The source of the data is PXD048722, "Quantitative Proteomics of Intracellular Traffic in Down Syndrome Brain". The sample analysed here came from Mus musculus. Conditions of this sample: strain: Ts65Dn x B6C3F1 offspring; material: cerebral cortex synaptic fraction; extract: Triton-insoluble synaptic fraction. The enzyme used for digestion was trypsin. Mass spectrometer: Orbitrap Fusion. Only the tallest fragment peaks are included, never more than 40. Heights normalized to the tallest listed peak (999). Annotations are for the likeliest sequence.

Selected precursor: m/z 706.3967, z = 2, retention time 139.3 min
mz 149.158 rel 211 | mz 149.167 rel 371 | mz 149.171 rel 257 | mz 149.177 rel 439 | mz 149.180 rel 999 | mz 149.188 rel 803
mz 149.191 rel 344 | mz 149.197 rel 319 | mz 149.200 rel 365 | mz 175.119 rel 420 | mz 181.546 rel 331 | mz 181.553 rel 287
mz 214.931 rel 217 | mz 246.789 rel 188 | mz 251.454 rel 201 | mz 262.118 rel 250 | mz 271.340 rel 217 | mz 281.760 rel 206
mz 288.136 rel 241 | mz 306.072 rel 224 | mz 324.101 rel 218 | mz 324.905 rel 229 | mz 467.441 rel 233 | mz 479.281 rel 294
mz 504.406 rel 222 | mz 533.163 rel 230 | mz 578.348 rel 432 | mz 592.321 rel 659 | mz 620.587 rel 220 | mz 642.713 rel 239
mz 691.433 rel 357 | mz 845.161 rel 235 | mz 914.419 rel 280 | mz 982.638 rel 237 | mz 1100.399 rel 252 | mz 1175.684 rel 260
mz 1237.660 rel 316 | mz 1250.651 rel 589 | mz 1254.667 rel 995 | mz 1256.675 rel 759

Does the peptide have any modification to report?
Yes, it has a TMTpro tag on the N-terminus.

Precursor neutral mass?
1410.779 Da, found by subtracting 1.00728 from the m/z and multiplying the difference by 2.

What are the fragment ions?
mz,ion
175.12,y1
592.32,y5
479.28,b2
578.35,b3
691.43,b4

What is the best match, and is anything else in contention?
(+304.21)-SSVLENFVGR
Estimated probability: 99%

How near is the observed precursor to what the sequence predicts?
Calc. m/z 706.3969, error -0.2 ppm.

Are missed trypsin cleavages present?
No, none.

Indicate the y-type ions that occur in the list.
y1 and y5.

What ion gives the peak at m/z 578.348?
That peak, m/z 578.348, is b3: the first 3 residues (SSV), charge 1+.